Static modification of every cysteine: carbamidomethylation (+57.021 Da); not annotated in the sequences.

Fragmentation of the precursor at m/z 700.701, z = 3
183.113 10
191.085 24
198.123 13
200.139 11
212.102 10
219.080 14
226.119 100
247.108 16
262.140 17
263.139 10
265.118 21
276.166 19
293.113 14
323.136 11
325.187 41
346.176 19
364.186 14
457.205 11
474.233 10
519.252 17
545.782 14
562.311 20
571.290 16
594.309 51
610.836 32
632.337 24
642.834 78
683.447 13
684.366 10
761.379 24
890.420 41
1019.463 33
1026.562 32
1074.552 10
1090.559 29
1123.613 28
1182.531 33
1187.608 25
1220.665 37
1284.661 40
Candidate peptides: {"[+43.0058]-APQVYTIPPPKEQM[+15.9949]AKDK": 0.35}
Observed mass: 2099.081 Da
Assigned peaks:
ion	m/z
y11^2	642.834
y10^2	594.309
internal PQV	325.187
y11	1284.661
y11-CH4SO	1220.665
y11-CH4SO^2	610.836
y9-CH4SO	1026.562
y9	1090.559
y10-CH4SO	1123.613
y10	1187.608
y10-CH4SO^2	562.311
internal VYT-H2O	346.176
y2	262.140
y9^2	545.782
internal VYT	364.186
b3-NH3	323.136
b2	212.102

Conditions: The sample was digested using trypsin. Spectra were acquired by HCD fragmentation; the instrument was Q Exactive.